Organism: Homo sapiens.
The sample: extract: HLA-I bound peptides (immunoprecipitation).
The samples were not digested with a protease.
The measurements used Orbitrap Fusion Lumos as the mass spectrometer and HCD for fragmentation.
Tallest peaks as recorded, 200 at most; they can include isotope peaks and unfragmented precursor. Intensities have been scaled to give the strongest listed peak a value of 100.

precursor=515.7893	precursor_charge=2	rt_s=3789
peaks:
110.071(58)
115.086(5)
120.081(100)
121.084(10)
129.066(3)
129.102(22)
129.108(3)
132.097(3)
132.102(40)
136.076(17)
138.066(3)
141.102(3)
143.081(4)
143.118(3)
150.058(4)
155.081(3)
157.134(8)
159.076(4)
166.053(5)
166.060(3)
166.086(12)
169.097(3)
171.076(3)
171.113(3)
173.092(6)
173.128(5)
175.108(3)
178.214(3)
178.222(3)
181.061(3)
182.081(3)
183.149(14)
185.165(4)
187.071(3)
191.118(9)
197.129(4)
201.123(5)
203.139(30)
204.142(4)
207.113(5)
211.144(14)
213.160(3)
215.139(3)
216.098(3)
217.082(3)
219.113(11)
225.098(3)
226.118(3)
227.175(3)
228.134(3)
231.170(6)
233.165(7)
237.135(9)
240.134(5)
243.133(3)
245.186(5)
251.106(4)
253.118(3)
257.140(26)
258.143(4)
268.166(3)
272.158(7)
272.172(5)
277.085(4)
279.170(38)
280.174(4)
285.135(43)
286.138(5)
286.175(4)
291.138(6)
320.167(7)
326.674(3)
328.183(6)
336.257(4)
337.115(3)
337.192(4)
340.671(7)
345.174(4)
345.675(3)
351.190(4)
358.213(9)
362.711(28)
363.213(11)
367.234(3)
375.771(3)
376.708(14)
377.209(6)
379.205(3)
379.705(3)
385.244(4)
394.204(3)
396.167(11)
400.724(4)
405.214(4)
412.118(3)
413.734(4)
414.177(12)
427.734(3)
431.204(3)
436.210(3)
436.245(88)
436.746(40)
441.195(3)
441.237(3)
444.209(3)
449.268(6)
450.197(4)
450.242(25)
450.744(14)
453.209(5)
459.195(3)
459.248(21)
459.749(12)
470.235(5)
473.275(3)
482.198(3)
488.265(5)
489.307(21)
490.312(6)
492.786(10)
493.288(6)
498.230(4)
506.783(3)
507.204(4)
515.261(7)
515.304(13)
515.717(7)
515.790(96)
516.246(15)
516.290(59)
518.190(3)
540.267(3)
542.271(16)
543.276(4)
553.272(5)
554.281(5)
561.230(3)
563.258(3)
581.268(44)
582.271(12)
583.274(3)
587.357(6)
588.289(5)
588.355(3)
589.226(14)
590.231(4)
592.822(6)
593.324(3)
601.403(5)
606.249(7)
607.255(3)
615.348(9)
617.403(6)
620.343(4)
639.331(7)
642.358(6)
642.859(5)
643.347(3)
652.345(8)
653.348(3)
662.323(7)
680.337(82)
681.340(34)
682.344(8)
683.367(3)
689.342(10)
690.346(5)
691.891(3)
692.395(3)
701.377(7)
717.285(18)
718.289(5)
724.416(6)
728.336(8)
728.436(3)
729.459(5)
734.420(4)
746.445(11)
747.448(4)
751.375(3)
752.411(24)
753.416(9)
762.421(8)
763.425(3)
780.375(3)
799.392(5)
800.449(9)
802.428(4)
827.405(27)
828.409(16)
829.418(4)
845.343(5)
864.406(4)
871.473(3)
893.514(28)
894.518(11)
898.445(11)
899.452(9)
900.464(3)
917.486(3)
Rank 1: HFEKPLFL - almost certain, 99%
Precursor mass error: -0.7 ppm | Intensity explained: 38% | Backbone bonds with an ion: 7 of 7 | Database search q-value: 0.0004 | Neutral mass: 1029.564 Da | Residues whose order the peaks leave open: none
Fragment annotation: imm H at 110.071, imm F at 120.081, imm F 13C at 121.084, y1 at 132.102, a2 at 257.140, a2 13C at 258.143, y2 at 279.170, y2 13C at 280.174, b2 at 285.135, b2 13C at 286.138, b5(2+) at 320.167, int(PLF) at 358.213, b6(2+) at 376.708, b6(2+) 13C at 377.209, b3-H2O at 396.167, int(FEK) at 405.214, b3 at 414.177, b7-H2O(2+) at 441.237, b7(2+) at 450.242, b7(2+) 13C at 450.744, y4 at 489.307, y4 13C at 490.312, prec-H2O(2+) at 506.783, prec(2+) at 515.790, prec(2+) 13C at 516.290, b4 at 542.271, b4 13C at 543.276, y5 at 617.403, b5 at 639.331, a6 at 724.416, y6-H2O at 728.436, y6 at 746.445, y6 13C at 747.448, b6 at 752.411, b6 13C at 753.416, y7 at 893.514, y7 13C at 894.518
Probably mixed in: VHSEQVFAL, 2+, precursor 515.27. Ions: y2 at 203.139, b2 at 237.135, b4 at 453.209, b5 at 581.268, b6 at 680.337, b7 at 827.405, b8 at 898.445